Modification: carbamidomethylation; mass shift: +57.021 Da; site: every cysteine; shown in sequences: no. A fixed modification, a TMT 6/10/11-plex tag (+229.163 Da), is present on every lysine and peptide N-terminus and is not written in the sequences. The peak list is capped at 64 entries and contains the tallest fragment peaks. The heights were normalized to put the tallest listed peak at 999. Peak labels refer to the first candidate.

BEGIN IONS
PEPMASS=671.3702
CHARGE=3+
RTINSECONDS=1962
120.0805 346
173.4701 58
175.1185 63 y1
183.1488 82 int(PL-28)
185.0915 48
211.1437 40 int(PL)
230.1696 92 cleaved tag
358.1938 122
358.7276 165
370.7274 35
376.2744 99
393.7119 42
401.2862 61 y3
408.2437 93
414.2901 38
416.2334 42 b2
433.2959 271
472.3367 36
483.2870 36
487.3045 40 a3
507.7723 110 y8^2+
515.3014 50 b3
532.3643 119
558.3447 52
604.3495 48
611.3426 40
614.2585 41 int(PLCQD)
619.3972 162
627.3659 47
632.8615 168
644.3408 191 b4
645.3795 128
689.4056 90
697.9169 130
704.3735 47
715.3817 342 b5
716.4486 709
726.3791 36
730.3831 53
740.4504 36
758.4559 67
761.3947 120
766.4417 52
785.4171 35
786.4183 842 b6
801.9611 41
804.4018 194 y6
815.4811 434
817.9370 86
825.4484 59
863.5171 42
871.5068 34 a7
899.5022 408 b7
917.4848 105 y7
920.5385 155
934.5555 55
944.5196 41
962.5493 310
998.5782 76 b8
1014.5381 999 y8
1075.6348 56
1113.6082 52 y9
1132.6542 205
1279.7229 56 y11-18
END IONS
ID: ADVEAALVPLCQDIIR
Posterior probability: 0.99
Modifications: only the fixed ones | Formula: C85[13C]4H151N22[15N]O27S | Calculated mass: 2011.0975 Da | Precursor mass error: -4.3 ppm | Intensity explained: 44% | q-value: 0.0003 | From protein: SEC7 domain-containing protein (CTHT_0032010, G0S4X5) | Organism: Chaetomium thermophilum | Order not shown by the fragments: A1-D2, C11-D13
Probable co-eluting peptide: HMDLVMLTLLNAQER (3+), giving b4 726.3791, y6 730.3831, b5 825.4484, y8 944.5196

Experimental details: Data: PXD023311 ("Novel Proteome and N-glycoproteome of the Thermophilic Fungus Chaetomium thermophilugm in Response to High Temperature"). Origin (species): Thermochaetoides thermophila. Conditions of this sample: strain: CGMCC 3.17990; material: mycelium; medium: CCM medium; time: 3 days growth; temperature: 30, 50 and 55 °C mixed in one TMT set; fraction: 17. Proteins were proteolysed with trypsin. Spectra were acquired by HCD fragmentation; the instrument was Q Exactive Plus.